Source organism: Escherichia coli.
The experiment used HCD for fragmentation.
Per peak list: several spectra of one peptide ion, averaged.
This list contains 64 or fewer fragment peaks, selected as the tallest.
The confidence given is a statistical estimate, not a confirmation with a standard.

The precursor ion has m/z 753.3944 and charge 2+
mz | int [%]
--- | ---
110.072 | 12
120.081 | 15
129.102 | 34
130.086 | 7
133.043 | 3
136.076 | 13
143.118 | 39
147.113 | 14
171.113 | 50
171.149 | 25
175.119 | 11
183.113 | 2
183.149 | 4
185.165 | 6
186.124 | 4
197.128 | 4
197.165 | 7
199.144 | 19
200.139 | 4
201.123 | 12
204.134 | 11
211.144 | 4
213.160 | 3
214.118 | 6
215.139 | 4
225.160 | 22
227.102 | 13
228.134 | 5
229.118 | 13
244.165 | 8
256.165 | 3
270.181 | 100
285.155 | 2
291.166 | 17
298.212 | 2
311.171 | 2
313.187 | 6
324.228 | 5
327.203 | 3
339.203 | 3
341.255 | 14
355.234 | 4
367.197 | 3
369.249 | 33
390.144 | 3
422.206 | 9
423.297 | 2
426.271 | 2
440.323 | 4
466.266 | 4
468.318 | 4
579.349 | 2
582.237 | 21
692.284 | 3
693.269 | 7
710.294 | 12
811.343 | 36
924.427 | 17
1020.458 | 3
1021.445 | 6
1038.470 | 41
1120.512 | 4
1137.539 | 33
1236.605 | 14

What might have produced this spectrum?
{"GIVVVNLTQC[Carbamidomethyl]MSGK": "99%"}

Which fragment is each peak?
147.113 is y1; 204.134 is y2; 291.166 is y3; 422.206 is y4; 582.237 is y5; 710.294 is y6; 811.343 is y7; 924.427 is y8; 1038.470 is y9; 1137.539 is y10; 1236.605 is y11; 171.113 is b2; 270.181 is b3; 369.249 is b4; 468.318 is b5; 129.102 is y1-H2O; 130.086 is y1-NH3; 186.124 is y2-H2O; 692.284 is y6-H2O; 693.269 is y6-NH3; 1020.458 is y9-H2O; 1021.445 is y9-NH3; 1120.512 is y10-NH3; 143.118 is a2; 341.255 is a4; 440.323 is a5; 171.149 is internal VV-CO; 185.165 is internal IV-CO; 197.128 is internal LT-H2O; 199.144 is internal VV; 200.139 is internal NL-CO; 213.160 is internal IV; 214.118 is internal VN; 215.139 is internal LT; 228.134 is internal NL; 298.212 is internal VVV; 313.187 is internal VVN; 327.203 is internal VNL; 390.144 is internal TQC[Carbamidomethyl]; 426.271 is internal VVNL; 133.043 is imm C(cam)

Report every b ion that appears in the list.
b2, b3, b4 and b5.

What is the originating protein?
L-asparaginase 1 (ansA, P0A962), residues 264 to 277.